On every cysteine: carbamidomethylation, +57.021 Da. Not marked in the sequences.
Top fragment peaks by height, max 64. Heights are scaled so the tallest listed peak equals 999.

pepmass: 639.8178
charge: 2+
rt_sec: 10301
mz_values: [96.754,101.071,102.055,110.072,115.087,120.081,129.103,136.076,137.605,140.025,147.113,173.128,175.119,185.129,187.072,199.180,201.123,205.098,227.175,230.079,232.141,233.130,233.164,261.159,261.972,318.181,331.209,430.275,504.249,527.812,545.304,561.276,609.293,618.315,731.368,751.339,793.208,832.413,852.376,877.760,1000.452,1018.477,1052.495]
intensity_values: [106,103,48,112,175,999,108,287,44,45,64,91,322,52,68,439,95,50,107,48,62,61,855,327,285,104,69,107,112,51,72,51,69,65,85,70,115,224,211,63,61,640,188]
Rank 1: LFGETDADVVGR (99%)
Mods: none; Chemical formula: C55H87N15O20; Theoretical neutral mass: 1277.6252 Da; Precursor mass error: -3.2 ppm; Bonds covered: 9 of 11; Protein match: Pre-mRNA-splicing factor 18 (TRIADDRAFT_50164, B3RUV7); Measured neutral mass: 1277.621 Da
Ions assigned: 102.055 E immonium | 120.081 F immonium | 175.119 y(1) | 187.072 int. GE | 205.098 int. FG | 232.141 y(2) | 233.164 a(2) | 261.159 b(2) | 318.181 b(3) | 331.209 y(3) | 430.275 y(4) | 545.304 y(5) | 731.368 y(7) | 832.413 y(8) | 1018.477 y(10)

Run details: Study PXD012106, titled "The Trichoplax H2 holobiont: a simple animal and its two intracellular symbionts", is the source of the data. Organism of origin: Trichoplax sp. H2. Proteins were proteolysed with trypsin. Fragment spectra were generated by HCD and measured on Q Exactive.